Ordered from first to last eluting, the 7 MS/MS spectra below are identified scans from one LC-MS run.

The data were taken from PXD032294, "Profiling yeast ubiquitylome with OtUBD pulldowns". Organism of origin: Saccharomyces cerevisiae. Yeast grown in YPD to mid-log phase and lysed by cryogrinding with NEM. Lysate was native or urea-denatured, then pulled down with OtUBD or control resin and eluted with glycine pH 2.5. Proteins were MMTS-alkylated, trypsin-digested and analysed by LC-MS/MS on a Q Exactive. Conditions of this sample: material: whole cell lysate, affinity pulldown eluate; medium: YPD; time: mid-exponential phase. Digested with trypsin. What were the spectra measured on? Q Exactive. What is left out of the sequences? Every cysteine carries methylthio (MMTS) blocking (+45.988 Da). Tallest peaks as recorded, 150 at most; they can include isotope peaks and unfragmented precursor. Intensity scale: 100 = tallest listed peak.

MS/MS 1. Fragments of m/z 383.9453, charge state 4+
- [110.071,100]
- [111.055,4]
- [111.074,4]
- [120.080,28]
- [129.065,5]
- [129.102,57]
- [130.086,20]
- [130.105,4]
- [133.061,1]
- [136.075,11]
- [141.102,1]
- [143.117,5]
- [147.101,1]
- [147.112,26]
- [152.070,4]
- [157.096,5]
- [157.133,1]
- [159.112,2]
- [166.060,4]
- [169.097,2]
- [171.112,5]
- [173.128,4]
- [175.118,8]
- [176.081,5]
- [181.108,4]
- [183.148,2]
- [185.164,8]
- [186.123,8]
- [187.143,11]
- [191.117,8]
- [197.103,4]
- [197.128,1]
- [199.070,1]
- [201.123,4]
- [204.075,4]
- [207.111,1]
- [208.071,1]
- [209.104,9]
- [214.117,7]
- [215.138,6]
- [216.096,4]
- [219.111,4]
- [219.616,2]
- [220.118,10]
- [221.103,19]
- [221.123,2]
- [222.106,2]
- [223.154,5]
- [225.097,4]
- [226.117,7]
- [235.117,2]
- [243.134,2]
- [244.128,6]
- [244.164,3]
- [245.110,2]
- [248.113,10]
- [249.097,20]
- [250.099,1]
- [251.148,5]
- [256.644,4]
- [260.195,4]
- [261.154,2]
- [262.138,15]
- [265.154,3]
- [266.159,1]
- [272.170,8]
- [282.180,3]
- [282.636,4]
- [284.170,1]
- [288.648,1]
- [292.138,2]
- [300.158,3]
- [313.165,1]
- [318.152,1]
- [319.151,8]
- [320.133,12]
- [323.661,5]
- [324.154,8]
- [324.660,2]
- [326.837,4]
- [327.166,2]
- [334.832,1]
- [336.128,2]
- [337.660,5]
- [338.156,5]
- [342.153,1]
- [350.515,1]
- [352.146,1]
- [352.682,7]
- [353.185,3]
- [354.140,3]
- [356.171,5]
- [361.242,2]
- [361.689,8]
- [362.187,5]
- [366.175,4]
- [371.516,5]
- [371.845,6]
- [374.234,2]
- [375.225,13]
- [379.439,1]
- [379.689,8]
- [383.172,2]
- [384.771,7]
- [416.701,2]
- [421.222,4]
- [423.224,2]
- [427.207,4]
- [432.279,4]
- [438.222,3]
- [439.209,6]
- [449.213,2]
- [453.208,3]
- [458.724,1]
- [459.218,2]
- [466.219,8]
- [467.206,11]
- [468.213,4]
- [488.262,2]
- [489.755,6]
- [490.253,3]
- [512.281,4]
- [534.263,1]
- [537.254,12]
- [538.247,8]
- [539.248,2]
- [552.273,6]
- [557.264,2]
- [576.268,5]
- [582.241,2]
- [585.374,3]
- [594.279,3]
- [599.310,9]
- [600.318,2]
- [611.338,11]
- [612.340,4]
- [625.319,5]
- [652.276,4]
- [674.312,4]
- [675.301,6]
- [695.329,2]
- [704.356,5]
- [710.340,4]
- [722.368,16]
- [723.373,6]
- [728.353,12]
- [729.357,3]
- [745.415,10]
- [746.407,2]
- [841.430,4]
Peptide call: QHAFAHIESHLDK
Certainty: 99%
Share of listed intensity explained: 58% | Cleavages seen: 9 of 12 | Stretches of unproven order: Q1-F4
Peaks accounted for:
- immonium H, 110.07
- immonium H 13C, 111.07
- immonium F, 120.08
- y1-18, 129.10
- y1-17, 130.09
- y1-18 13C, 130.11
- y1, 147.11
- int. HA-28, 181.11
- int. AF-28, 191.12
- int. SH-28, 197.10
- int. HA, 209.10
- int. IE-28, 215.14
- int. AF, 219.11
- int. HI-28, 223.15
- int. SH, 225.10
- int. IE, 243.13
- y2-18, 244.13
- y2-17, 245.11
- b2-18, 248.11
- b2-17, 249.10
- b2-17 13C, 250.10
- int. HI, 251.15
- y4^2, 256.64
- y2, 262.14
- y5^2, 300.16
- b3-18, 319.15
- b3-17, 320.13
- y8^3, 326.84
- int. ESH-18, 336.13
- b6-18^2, 337.66
- b6-17^2, 338.16
- y9^3, 350.52
- int. ESH, 354.14
- y6-17^2, 356.17
- int. HLD, 366.18
- y3, 375.23
- precursor-18^4, 379.44
- precursor-17^4, 379.69
- y7^2, 421.22
- int. HAFA, 427.21
- int. SHLD, 453.21
- b8-18^2, 458.72
- b8-17^2, 459.22
- b4-18, 466.22
- b4-17, 467.21
- b4-17 13C, 468.21
- y8^2, 489.76
- y8^2 13C, 490.25
- y4, 512.28
- b5-18, 537.25
- y5, 599.31
- y5 13C, 600.32
- y11-18^2, 625.32
- b6-18, 674.31
- b6-17, 675.30
- y6-18, 710.34
- y6, 728.35
- y6 13C, 729.36
- y7, 841.43

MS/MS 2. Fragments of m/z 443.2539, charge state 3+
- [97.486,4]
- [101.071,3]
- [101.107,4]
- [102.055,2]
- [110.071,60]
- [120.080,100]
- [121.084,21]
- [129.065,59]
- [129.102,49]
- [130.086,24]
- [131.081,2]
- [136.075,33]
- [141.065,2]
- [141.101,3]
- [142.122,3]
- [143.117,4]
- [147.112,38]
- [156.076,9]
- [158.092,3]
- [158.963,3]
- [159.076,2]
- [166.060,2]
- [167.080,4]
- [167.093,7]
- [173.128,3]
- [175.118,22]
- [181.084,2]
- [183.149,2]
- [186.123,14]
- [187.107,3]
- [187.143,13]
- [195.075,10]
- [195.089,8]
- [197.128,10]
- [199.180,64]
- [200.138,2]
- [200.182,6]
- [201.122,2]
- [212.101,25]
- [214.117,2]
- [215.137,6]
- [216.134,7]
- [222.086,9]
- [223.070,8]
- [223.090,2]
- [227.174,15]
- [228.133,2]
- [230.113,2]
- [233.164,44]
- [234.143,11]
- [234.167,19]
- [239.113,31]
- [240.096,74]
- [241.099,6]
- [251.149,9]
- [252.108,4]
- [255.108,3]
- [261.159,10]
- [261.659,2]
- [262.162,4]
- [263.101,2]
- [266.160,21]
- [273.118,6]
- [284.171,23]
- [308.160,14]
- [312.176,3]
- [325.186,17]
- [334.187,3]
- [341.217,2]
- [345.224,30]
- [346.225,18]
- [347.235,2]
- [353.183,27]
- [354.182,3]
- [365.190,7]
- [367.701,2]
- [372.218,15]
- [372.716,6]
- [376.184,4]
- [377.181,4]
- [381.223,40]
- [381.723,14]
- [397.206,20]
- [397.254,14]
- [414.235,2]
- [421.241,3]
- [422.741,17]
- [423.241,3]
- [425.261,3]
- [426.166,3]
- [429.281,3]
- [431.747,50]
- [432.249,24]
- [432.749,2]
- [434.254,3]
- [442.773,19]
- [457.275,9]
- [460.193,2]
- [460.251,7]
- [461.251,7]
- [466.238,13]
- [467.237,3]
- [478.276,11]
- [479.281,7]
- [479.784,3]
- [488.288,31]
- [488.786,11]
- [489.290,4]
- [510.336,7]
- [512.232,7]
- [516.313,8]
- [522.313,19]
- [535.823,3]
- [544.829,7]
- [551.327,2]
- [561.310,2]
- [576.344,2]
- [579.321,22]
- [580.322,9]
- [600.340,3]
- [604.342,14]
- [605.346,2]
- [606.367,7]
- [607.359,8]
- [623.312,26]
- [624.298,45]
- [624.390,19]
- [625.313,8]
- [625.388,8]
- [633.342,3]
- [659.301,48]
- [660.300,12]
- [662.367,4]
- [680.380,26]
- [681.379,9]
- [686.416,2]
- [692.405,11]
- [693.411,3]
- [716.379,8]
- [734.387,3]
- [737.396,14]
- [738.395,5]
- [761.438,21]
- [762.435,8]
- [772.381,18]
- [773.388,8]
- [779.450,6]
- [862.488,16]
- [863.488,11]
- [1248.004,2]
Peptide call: [Gln->pyro-Glu]-QQLITHNILHK
Certainty: 99%
Share of listed intensity explained: 38% | Cleavages seen: 8 of 10 | Stretches of unproven order: Q1-Q2, H6-N7
Peaks accounted for:
- immonium Q, 101.07
- immonium K, 101.11
- immonium H, 110.07
- y1-18, 129.10
- y1-17, 130.09
- y1, 147.11
- a2, 212.10
- b2-18, 222.09
- b2-17, 223.07
- b2-18 13C, 223.09
- b2, 240.10
- b2 13C, 241.10
- y2-18, 266.16
- y2, 284.17
- a3, 325.19
- int. NIL, 341.22
- b3, 353.18
- int. HNI, 365.19
- y6^2, 381.22
- y6^2 13C, 381.72
- y3, 397.25
- y7-18^2, 422.74
- y7-18^2 13C, 423.24
- y7^2, 431.75
- y7^2 13C, 432.25
- y7^2 13C2, 432.75
- int. ITHN, 466.24
- int. ITHN 13C, 467.24
- int. HNIL, 478.28
- int. HNIL 13C, 479.28
- y8^2, 488.29
- y8^2 13C, 488.79
- y8^2 13C2, 489.29
- y4, 510.34
- y9-18^2, 535.82
- y9^2, 544.83
- y10-17^2, 600.34
- y5-17, 607.36
- y6, 761.44
- y6 13C, 762.44
- y7, 862.49
- y7 13C, 863.49

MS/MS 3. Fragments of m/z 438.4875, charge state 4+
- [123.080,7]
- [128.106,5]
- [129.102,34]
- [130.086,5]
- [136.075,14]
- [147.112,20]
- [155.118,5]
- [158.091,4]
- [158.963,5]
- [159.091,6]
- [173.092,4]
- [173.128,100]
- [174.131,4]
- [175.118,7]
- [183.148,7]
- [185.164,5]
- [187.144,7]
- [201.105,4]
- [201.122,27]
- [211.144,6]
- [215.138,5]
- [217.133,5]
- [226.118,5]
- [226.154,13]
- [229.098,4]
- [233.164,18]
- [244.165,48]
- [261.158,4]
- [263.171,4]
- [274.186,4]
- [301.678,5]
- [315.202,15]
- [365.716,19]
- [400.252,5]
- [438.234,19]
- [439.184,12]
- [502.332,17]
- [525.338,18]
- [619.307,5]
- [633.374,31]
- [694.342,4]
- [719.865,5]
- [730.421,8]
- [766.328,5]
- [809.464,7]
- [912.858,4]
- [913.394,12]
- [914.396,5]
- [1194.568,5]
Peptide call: TVLFDTHQHFPLAPK
Certainty: 90%
Share of listed intensity explained: 56% | Cleavages seen: 6 of 14 | Stretches of unproven order: T1-V2, L3-Q8, H9-F10, P11-L12
Peaks accounted for:
- y1-18, 129.10
- y1-17, 130.09
- y1, 147.11
- a2, 173.13
- a2 13C, 174.13
- int. PL-28, 183.15
- b2, 201.12
- int. PL, 211.14
- y2-18, 226.15
- int. LF-28, 233.16
- y2, 244.17
- int. LF, 261.16
- y5^2, 263.17
- y3, 315.20
- y5, 525.34
- y7, 809.46

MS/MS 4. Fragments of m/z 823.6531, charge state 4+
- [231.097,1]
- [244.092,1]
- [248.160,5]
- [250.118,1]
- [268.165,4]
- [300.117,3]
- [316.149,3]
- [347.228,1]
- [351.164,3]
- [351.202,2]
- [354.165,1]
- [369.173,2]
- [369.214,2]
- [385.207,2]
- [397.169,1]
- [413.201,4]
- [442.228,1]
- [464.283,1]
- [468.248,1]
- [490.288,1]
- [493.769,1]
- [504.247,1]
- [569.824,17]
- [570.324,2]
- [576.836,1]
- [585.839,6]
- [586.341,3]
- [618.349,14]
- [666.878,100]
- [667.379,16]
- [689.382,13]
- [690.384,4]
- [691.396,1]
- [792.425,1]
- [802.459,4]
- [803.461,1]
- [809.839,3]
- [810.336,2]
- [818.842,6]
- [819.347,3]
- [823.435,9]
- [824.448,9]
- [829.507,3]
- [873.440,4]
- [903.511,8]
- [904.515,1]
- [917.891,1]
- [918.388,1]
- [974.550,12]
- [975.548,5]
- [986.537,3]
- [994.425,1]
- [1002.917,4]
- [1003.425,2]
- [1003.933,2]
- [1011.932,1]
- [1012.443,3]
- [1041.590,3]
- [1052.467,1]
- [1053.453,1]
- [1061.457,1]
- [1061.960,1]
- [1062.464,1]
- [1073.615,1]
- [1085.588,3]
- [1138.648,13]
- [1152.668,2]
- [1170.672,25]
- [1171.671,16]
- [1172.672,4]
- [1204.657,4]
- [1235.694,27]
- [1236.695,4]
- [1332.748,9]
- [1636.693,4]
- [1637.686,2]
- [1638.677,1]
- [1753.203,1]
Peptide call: KKGSGEDDEEETETTPTSTVPVATIAQETLK
Certainty: 90%
Share of listed intensity explained: 39% | Cleavages seen: 11 of 30 | Stretches of unproven order: K1-T15, P16-T17, S18-T19, E28-K31
Peaks accounted for:
- int. PVA, 268.17
- int. PVAT, 369.21
- int. STVP, 385.21
- int. IAQE, 442.23
- y4, 490.29
- y11-18^2, 576.84
- y11^2, 585.84
- y11^2 13C, 586.34
- y5, 618.35
- y6, 689.38
- y6 13C, 690.38
- y7, 802.46
- y7 13C, 803.46
- b15-18^2, 809.84
- b15-18^2 13C, 810.34
- b15^2, 818.84
- b15^2 13C, 819.35
- y8, 903.51
- y8 13C, 904.52
- b17^2, 917.89
- b17^2 13C, 918.39
- y9, 974.55
- y9 13C, 975.55
- b19-18^2, 1002.92
- b19-18^2 13C, 1003.43
- b19-18^2 13C2, 1003.93
- b19^2, 1011.93
- b19^2 13C, 1012.44
- b20-18^2, 1052.47
- b20^2, 1061.46
- b20^2 13C, 1061.96
- b20^2 13C2, 1062.46
- y10, 1073.62
- y11-18, 1152.67
- y11, 1170.67
- y11 13C, 1171.67
- y11 13C2, 1172.67
- b15, 1636.69
- b15 13C, 1637.69
- b15 13C2, 1638.68

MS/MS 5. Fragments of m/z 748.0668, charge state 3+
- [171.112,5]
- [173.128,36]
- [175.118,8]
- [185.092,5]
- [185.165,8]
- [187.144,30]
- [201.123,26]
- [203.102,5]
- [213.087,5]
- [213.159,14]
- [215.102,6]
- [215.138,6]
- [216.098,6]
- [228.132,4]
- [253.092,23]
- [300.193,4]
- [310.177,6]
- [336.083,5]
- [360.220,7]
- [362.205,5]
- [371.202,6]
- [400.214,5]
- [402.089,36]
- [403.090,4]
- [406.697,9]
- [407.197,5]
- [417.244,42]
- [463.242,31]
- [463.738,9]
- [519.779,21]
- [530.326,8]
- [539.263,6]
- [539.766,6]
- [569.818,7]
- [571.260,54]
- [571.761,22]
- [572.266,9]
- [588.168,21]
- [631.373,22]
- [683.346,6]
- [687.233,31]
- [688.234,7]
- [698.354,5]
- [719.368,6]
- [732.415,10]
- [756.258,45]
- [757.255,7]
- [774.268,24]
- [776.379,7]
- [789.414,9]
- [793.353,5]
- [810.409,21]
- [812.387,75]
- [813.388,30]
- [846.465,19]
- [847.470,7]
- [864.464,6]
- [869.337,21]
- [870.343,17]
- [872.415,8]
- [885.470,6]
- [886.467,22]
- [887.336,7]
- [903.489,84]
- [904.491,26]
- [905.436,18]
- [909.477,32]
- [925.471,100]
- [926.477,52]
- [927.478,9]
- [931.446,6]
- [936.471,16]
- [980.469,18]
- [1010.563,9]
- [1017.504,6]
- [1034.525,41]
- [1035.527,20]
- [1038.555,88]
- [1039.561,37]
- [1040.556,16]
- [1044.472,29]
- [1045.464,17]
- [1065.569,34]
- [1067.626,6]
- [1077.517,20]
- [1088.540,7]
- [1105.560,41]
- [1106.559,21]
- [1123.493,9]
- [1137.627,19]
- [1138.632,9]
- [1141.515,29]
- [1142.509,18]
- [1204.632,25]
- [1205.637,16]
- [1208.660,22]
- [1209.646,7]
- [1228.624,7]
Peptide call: DVRPSQELIVAMGNTTLGNVK
Certainty: 99%
Share of listed intensity explained: 57% | Cleavages seen: 15 of 20 | Stretches of unproven order: D1-V2, P4-Q6, N19-K21
Peaks accounted for:
- int. VA, 171.11
- int. PS, 185.09
- int. IV-28, 185.17
- int. TL-28, 187.14
- int. TT, 203.10
- int. IV, 213.16
- b2, 215.10
- int. TL, 215.14
- int. SQ, 216.10
- y3, 360.22
- b3, 371.20
- y4-17, 400.21
- b7^2, 406.70
- b7^2 13C, 407.20
- y4, 417.24
- b8^2, 463.24
- b9^2, 519.78
- y5, 530.33
- y6, 631.37
- b6, 683.35
- y7, 732.42
- b7, 812.39
- b7 13C, 813.39
- y8, 846.47
- y8 13C, 847.47
- y9-18, 885.47
- y9-17, 886.47
- y9, 903.49
- y9 13C, 904.49
- b8, 925.47
- b8 13C, 926.48
- b8 13C2, 927.48
- a9, 1010.56
- y10-17, 1017.50
- y10, 1034.53
- y10 13C, 1035.53
- b9, 1038.56
- b9 13C, 1039.56
- b9 13C2, 1040.56
- y11-17, 1088.54
- y11, 1105.56
- y11 13C, 1106.56
- b10, 1137.63
- b10 13C, 1138.63
- y12, 1204.63
- y12 13C, 1205.64
- b11, 1208.66

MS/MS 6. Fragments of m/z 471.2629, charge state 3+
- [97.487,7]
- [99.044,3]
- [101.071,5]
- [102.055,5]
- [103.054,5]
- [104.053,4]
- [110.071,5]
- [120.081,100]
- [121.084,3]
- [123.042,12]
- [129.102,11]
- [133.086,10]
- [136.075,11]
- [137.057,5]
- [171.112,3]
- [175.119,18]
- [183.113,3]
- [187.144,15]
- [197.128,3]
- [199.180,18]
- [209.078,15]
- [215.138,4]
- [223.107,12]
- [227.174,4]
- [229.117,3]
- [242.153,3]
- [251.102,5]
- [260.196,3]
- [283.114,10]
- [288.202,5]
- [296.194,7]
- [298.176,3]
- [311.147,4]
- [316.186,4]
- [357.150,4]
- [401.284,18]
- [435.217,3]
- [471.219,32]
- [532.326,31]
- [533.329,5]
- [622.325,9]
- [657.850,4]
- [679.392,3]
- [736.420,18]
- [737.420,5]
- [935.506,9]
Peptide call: IISYAQGFMLIR
Certainty: 99%
Share of listed intensity explained: 60% | Cleavages seen: 8 of 11 | Stretches of unproven order: S3-Y4, A5-Q6
Peaks accounted for:
- immonium Q, 101.07
- immonium M, 104.05
- immonium F, 120.08
- immonium F 13C, 121.08
- immonium Y, 136.08
- y1, 175.12
- a2, 199.18
- int. SY-28, 223.11
- b2, 227.17
- int. SY, 251.10
- y2, 288.20
- b3-18, 296.19
- y3, 401.28
- y4, 532.33
- y4 13C, 533.33
- y5, 679.39
- y6, 736.42
- y6 13C, 737.42
- y8, 935.51

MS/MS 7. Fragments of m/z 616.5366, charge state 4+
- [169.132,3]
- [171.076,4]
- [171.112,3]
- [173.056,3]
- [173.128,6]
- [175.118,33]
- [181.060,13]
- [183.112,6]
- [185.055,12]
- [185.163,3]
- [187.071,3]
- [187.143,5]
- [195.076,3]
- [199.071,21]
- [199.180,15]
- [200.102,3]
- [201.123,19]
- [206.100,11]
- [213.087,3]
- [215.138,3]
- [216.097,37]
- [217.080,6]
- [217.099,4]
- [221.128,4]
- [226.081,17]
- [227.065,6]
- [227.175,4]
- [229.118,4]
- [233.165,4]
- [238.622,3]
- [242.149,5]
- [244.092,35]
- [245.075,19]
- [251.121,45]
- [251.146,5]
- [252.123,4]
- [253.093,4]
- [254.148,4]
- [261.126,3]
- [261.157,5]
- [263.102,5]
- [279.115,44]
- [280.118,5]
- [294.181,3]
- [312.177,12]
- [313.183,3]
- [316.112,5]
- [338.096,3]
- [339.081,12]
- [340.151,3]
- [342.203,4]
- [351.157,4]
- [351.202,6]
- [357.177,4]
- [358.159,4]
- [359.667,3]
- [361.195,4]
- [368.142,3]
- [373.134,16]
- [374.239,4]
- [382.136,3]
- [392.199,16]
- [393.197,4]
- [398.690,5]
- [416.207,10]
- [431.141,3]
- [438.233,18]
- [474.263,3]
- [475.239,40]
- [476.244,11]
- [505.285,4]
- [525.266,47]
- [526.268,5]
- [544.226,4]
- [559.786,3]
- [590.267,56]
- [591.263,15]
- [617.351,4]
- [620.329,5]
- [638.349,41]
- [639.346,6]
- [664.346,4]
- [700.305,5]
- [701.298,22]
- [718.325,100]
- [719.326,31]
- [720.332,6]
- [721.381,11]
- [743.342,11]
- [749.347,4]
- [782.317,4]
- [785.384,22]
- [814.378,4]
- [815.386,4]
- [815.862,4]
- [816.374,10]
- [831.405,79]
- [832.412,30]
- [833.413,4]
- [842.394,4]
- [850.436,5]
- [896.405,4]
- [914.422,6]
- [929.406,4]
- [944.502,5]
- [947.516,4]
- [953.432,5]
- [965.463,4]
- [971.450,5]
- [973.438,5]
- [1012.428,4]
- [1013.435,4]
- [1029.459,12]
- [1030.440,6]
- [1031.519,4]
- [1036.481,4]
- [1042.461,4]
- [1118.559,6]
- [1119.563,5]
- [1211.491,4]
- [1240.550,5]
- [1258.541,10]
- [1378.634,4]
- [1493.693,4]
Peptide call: NEEVTFLHDEMSSILQDYHR
Certainty: 99%
Share of listed intensity explained: 55% | Cleavages seen: 13 of 19 | Stretches of unproven order: N1-E2, V4-L7, H8-D9, E10-M11
Peaks accounted for:
- int. VT-28, 173.13
- y1, 175.12
- int. VT-18, 183.11
- int. IL-28, 199.18
- int. VT, 201.12
- a2, 216.10
- int. DE-28, 217.08
- a2 13C, 217.10
- b2-18, 226.08
- b2-17, 227.07
- int. IL, 227.18
- int. EV, 229.12
- int. FL-28, 233.17
- int. LQ, 242.15
- b2, 244.09
- int. DE, 245.08
- int. HD, 253.09
- int. FL, 261.16
- y2, 312.18
- y2 13C, 313.18
- int. EEV-18, 340.15
- y5-17^2, 351.16
- int. LQD, 357.18
- int. EEV, 358.16
- y5^2, 359.67
- b3, 373.13
- int. HDE, 382.14
- y6^2, 416.21
- y3, 475.24
- y3 13C, 476.24
- y9^2, 559.79
- y4, 590.27
- y5-18, 700.31
- y5-17, 701.30
- y5, 718.33
- y5 13C, 719.33
- y5 13C2, 720.33
- y6-17, 814.38
- y6-17 13C, 815.39
- y13^2, 815.86
- b7-17, 816.37
- y6, 831.41
- y6 13C, 832.41
- y6 13C2, 833.41
- y7, 944.50
- b8-17, 953.43
- y8, 1031.52
- y9, 1118.56
- y9 13C, 1119.56
- y11, 1378.63